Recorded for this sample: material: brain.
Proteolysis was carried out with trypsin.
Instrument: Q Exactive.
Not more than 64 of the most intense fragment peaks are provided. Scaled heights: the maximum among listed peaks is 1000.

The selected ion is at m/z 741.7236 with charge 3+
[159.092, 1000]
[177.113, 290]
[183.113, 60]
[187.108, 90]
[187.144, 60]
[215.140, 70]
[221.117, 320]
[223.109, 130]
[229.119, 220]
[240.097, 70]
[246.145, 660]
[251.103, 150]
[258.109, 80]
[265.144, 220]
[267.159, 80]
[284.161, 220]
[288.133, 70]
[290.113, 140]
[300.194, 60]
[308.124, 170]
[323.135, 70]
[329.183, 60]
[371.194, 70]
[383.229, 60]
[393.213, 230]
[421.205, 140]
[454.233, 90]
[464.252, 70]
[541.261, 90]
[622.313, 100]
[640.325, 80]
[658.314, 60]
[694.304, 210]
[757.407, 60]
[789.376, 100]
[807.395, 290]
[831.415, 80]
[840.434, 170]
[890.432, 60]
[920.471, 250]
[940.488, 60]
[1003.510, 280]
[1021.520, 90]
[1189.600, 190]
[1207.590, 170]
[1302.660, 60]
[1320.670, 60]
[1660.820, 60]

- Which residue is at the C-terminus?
  N = asparagine.

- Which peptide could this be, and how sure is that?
  1. YSGLASDLLTWIEQTISVLN, confident, 99%

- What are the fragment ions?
  159.092: immonium W | 187.108: int SV | 187.144: int LT-CO | 215.140: int LT | 223.109: a2 | 229.119: y2-NH3 | 240.097: int EQ-H2O | 246.145: y2 | 251.103: b2 | 258.109: int EQ | 288.133: int TW | 290.113: b3-H2O | 300.194: int ISV | 308.124: b3 | 329.183: int SGLA | 371.194: int IEQ | 393.213: a4 | 421.205: b4 | 694.304: b7 | 757.407: y7-NH3 | 789.376: b8-H2O | 807.395: b8 | 920.471: b9 | 1003.510: b10-H2O | 1021.520: b10 | 1189.600: b11-H2O | 1207.590: b11 | 1302.660: b12-H2O | 1320.670: b12 | 1660.820: b15-H2O